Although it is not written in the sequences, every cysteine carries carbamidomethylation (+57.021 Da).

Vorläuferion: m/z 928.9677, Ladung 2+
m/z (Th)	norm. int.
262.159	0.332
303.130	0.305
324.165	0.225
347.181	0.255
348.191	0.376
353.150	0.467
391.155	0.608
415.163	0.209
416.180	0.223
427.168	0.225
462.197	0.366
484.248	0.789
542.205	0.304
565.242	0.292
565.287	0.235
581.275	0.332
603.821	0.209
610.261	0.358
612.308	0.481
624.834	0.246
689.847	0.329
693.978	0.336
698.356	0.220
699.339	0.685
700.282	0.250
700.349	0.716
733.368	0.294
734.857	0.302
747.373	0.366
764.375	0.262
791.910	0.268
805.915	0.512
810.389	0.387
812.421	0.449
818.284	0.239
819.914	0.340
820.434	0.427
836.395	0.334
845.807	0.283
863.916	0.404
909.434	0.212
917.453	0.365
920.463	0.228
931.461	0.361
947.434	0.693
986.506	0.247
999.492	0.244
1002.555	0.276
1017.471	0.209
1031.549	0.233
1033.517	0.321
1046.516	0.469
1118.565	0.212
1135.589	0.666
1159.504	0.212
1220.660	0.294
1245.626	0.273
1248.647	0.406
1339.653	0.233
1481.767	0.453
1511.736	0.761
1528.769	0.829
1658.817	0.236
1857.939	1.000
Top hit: FENAFLSHVISQHQSL
Probability: 99%
Runners-up: none found
Mods: none
Calculated mass: 1855.9217 Da
Cleavages seen: 8 of 15
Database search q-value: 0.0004
Protein: ATP synthase F(1) complex subunit alpha, mitochondrial (Atp5f1a, Q03265)
Protein positions: 507-522
Species: Mus musculus
Cleavage: one end was not made by the enzyme
Assigned peaks: 324.165 [int SHV]; 348.191 [int FLS]; 391.155 [b3]; 462.197 [b4]; 484.248 [y4]; 612.308 [y5]; 624.834 [y11²⁺]; 689.847 [y12-NH3²⁺]; 699.339 [y6]; 812.421 [y7]; 920.463 [p-NH3²⁺]; 1118.565 [y10-NH3]; 1135.589 [y10]; 1245.626 [b11]; 1248.647 [y11]

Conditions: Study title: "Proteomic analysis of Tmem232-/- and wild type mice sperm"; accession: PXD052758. The analysed material came from Mus musculus. Conditions of this sample: material: sperm from caudal epididymis; time: 8 weeks old; multiplexed genotypes: Tmem232 knockout and wild type. Proteins were proteolysed with trypsin. Recorded on timsTOF Pro. Processing: isotope clusters collapsed and converted to charge 1; other peaks left as measured.